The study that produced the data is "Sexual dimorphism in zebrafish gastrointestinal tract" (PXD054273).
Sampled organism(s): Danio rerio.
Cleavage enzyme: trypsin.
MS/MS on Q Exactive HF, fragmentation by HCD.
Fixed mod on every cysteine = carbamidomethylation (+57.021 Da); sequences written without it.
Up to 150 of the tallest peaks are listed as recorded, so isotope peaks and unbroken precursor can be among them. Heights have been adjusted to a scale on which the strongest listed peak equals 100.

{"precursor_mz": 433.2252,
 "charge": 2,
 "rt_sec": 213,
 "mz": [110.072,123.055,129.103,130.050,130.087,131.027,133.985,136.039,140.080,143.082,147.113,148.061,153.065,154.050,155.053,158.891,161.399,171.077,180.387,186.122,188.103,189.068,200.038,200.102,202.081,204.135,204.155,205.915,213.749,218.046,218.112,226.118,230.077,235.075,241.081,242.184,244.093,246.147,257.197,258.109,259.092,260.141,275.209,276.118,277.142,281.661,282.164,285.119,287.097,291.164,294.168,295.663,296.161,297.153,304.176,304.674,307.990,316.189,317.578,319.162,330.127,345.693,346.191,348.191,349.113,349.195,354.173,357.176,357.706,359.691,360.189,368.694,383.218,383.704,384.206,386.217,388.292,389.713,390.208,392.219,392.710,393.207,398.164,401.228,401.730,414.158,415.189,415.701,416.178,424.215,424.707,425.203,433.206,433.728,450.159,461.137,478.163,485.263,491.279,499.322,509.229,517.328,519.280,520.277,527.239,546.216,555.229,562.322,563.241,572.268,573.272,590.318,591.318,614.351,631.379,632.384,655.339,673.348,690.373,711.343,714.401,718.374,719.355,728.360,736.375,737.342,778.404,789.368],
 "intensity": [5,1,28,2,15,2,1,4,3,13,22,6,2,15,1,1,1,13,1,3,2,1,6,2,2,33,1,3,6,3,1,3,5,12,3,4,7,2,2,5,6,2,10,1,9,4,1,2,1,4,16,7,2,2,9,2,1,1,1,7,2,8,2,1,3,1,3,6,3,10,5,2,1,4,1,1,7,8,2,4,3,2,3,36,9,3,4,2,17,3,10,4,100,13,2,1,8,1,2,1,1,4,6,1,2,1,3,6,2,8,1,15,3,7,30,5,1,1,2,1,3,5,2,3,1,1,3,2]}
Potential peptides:
#1 SM[+15.9949]NELKK (0.99)
Mods: oxidation on M2
Molecular formula: C35H64N10O13S
Error: -1.9 ppm
Explained intensity: 33%
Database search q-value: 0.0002
Source protein: chitinase (chia.1, Q7ZVF1)
Position in protein: 80-86
Organism: Danio rerio
Peak annotations: y1-H2O at 129.103, y1-NH3 at 130.087, y1 at 147.113, b2-CH4SO at 171.077, b2 at 235.075, y2-H2O at 257.197, y2 at 275.209, b3-CH4SO at 285.119, y5 2+ at 316.189, b3 at 349.113, NEL internal at 357.176, y3 at 388.292, y6 2+ at 389.713, precursor-CH4SO 2+ at 401.228, precursor-CH4SO 2+ isotope at 401.730, precursor-H2O 2+ at 424.215, precursor-NH3 2+ at 424.707, b4-NH3 at 461.137, b4 at 478.163, y4-H2O at 499.322, y4 at 517.328, y5-NH3 at 614.351, y5 at 631.379, y5 isotope at 632.384, b6-CH4SO at 655.339, b6 at 719.355, y6 at 778.404